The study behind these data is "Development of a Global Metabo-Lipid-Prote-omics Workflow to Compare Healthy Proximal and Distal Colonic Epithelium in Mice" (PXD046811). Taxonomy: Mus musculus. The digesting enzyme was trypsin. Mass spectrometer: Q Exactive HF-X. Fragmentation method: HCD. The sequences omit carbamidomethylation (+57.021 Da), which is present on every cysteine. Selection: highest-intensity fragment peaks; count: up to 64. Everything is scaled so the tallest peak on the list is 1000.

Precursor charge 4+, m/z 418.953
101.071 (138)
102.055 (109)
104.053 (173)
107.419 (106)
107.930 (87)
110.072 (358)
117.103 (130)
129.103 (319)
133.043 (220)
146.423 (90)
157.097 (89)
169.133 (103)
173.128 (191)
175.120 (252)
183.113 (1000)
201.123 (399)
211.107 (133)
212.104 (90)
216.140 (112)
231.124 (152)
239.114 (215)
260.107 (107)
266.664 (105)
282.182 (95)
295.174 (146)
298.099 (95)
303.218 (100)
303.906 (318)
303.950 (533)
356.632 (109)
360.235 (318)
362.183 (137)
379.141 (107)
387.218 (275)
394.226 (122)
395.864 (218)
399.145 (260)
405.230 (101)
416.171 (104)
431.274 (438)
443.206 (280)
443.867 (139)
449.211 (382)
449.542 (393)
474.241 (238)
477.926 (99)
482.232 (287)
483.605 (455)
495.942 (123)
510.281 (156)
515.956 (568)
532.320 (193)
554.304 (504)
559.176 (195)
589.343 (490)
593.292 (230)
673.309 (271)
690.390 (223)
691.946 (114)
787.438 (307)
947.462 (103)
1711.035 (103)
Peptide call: EVVCTHCPTGTAGKR [0.99]
Mods: only the fixed ones
Bond coverage: 13 of 14
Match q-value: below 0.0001
Protein: Laminin subunit gamma-1 (Lamc1, P02468)
Residues: 787-801
Precursor neutral mass: 1671.783 Da
Marked peaks: 175.12 [y1+], 303.22 [y2+], 360.24 [y3+], 431.27 [y4+], 216.14 [y4++], 532.32 [y5+], 266.66 [y5++], 589.34 [y6+], 295.17 [y6++], 690.39 [y7+], 787.44 [y8+], 394.23 [y8++], 947.46 [y9+], 474.24 [y9++], 362.18 [y10+++], 593.29 [y11++], 395.86 [y11+++], 673.31 [y12++], 449.21 [y12+++], 482.23 [y13+++], 211.11 [b2-H2O+], 102.06 [a1+], 201.12 [a2+], 239.11 [int. TH], 260.11 [int. VC], 298.10 [int. HC], 399.15 [int. CTH], 559.18 [int. CTHC], 110.07 [imm. H], 133.04 [imm. C(cam)], 449.54 [y12+++ M+1]